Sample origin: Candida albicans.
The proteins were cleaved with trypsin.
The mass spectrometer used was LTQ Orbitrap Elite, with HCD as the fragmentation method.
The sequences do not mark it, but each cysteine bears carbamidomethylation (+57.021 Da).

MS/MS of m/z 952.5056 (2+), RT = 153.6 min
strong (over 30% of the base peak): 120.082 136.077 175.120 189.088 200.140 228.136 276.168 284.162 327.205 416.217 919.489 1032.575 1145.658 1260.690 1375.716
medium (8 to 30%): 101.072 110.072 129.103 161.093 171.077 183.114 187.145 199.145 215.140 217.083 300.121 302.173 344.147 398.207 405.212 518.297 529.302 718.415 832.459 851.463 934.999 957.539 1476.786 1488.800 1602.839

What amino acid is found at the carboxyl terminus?
Arginine, i.e. R.

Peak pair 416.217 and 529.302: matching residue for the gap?
The residue matching the gap of 113.085 is leucine or isoleucine (L/I), residue mass 113.084.

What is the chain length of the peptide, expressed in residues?
It has 17 residues.

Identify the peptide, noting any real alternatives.
STLNIDDLLSNSILETR
Assignment confidence: secure

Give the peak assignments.
a2 161.09; b2-H2O 171.08; y1 175.12; int(TL-CO) 187.15; b2 189.09; int(LN-CO) 200.14; int(TL) 215.14; int(LN) 228.14; y2 276.17; b3-H2O 284.16; b3 302.17; int(IDD) 344.15; b4-H2O 398.21; y3 405.21; b4 416.22; y4 518.30; b5 529.30; y6 718.42; y7 832.46; y8 919.49; y9 1032.58; y10 1145.66; y11 1260.69; y12 1375.72; y13 1488.80; y14 1602.84

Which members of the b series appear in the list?
b2, b3, b4 and b5.

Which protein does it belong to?
Mitochondrial 37S ribosomal protein MRP21 (MRP21, Q5A1Z1), residues 64 to 80.

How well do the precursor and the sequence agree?
That is an error of +3.6 ppm, since the calculated m/z is 952.5022.